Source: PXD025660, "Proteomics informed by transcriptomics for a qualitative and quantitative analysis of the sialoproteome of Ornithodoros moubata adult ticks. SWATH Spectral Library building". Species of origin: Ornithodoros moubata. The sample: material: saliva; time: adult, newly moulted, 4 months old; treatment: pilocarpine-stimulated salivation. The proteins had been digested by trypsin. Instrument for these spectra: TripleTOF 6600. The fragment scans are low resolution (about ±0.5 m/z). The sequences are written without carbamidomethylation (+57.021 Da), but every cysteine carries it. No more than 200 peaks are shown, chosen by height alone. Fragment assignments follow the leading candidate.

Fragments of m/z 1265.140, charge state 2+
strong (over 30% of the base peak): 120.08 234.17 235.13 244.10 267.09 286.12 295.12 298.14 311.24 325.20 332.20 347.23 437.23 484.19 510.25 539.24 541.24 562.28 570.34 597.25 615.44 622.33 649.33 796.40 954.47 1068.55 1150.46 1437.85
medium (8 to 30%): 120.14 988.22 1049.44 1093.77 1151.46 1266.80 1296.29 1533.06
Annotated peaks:
y(2)+ +SK 234.17
y(3)+ +L 347.23
y(5)+ +SQ 562.28
y(6)+ +S 649.33
y(7)+ +F 796.40
y(9)+ +SA 954.47
b(12)+ 1150.46
y(10)-H2O+ 1049.44
y(19)-H2O++ 988.22
b(3)-H2O+ 244.10
immonium F 120.08
b(12)+ M+1 1151.46
Top candidate: GGFSSTQDTVLGLQALSAFSSQLSK 90%
Calculated mass: 2528.2758 Da
Share of listed intensity explained: 38%
Cleavages seen: 7 of 24
From protein: TEP1-F (Q8IT76)
Location: 1274-1298
Precursor neutral mass: 2528.265 Da